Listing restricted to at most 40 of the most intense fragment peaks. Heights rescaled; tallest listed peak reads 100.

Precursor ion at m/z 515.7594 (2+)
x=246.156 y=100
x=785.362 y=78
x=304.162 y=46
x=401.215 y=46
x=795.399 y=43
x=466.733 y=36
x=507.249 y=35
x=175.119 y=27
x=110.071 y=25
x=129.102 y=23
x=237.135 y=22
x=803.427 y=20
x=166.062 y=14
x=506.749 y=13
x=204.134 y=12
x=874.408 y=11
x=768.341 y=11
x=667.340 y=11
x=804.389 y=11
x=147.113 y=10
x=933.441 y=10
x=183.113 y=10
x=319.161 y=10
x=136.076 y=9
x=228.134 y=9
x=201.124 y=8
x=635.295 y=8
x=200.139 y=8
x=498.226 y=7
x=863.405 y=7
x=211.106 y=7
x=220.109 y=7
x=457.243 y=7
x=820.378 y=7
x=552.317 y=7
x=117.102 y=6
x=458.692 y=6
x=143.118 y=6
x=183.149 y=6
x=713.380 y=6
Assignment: RPGMEVDAR
Estimated confidence: about even
Peaks accounted for:
x=246.156 y=100 = y2+
x=785.362 y=78 = b7+
x=304.162 y=46 = ?
x=401.215 y=46 = ?
x=795.399 y=43 = ?
x=466.733 y=36 = ?
x=507.249 y=35 = precursor-NH3++
x=175.119 y=27 = y1+
x=110.071 y=25 = ?
x=129.102 y=23 = ?
x=237.135 y=22 = b2-NH3+
x=803.427 y=20 = ?
x=166.062 y=14 = ?
x=506.749 y=13 = precursor-H2O++
x=204.134 y=12 = ?
x=874.408 y=11 = y8+
x=768.341 y=11 = b7-NH3+
x=667.340 y=11 = ?
x=804.389 y=11 = ?
x=147.113 y=10 = ?
x=933.441 y=10 = ?
x=183.113 y=10 = ?
x=319.161 y=10 = ?
x=136.076 y=9 = ?
x=228.134 y=9 = ?
x=201.124 y=8 = ?
x=635.295 y=8 = ?
x=200.139 y=8 = ?
x=498.226 y=7 = ?
x=863.405 y=7 = ?
x=211.106 y=7 = ?
x=220.109 y=7 = ?
x=457.243 y=7 = ?
x=820.378 y=7 = ?
x=552.317 y=7 = ?
x=117.102 y=6 = ?
x=458.692 y=6 = ?
x=143.118 y=6 = ?
x=183.149 y=6 = ?
x=713.380 y=6 = ?

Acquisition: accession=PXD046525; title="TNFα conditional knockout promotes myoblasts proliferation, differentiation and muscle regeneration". The sample originates from Mus musculus. The study asks how loss of TNFα in muscle affects myoblast differentiation and which proteins in the TNFα pathway change. Primary myoblasts from floxed control and TNFα conditional knockout mice were differentiated for 2 days, and their nuclear and cytoplasmic proteins were profiled separately. Nuclear/cytoplasmic protein kit extraction, sonication, acetone precipitation, trypsin digestion, DTT/IAA; nanoLC (EASY-nLC 1200, 25 cm C18, 90 min gradient) on Orbitrap Exploris 480 with FAIMS (-45/-65 V), DDA top-25 HCD. Recorded for this sample: material: primary myoblasts; genotype: floxed control (Tnf flox); time: 2 days differentiation; extract: cytoplasmic protein fraction. The sample was digested using trypsin. The measurements used Orbitrap Exploris 480 as the mass spectrometer and HCD for fragmentation.